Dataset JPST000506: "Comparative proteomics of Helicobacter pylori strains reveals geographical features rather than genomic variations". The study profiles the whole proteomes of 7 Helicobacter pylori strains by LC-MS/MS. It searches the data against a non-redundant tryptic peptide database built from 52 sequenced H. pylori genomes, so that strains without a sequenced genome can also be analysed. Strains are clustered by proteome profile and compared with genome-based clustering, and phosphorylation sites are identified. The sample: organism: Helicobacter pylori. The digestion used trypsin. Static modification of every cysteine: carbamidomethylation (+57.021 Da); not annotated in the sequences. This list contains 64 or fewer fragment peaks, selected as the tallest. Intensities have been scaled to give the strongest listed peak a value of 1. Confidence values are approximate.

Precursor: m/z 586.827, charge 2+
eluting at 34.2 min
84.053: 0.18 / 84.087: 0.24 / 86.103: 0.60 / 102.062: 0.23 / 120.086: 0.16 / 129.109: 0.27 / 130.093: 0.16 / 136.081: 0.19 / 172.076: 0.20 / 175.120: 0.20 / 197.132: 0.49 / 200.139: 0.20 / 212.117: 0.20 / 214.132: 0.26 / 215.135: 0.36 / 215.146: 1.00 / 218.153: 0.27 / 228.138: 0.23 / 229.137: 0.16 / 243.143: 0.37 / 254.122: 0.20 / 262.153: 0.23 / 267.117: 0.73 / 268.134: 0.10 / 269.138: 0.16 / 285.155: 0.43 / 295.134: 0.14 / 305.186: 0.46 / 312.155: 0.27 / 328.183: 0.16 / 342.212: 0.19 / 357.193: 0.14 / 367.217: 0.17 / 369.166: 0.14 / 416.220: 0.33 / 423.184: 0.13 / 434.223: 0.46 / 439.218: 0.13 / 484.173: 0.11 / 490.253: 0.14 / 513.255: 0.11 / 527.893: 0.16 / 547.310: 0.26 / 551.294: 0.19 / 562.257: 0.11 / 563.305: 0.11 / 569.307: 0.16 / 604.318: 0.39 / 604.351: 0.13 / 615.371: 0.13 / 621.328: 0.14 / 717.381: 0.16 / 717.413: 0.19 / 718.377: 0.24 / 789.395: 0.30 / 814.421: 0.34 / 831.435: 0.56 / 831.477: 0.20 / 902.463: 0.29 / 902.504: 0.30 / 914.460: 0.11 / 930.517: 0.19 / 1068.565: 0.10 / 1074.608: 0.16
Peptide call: ELVNLGIESAK
ID confidence: 0.99
Modified residues: none; Chemical formula: C51H89N13O18; Calculated mass: 1171.6449 Da; Backbone bonds with an ion: 8 of 10; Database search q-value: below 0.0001; Protein's organism: Helicobacter pylori; Stretches of unproven order: E1-L2, A10-K11
Peak labels: 218.153 -> y2, 305.186 -> y3, 434.223 -> y4, 547.310 -> y5, 604.318 -> y6, 717.413 -> y7, 831.477 -> y8, 416.220 -> y8^2, 930.517 -> y9, 243.143 -> b2, 342.212 -> b3, 569.307 -> b5, 200.139 -> y2-18, 814.421 -> y8-17, 439.218 -> b4-17, 215.135 -> a2, 285.155 -> NLG internal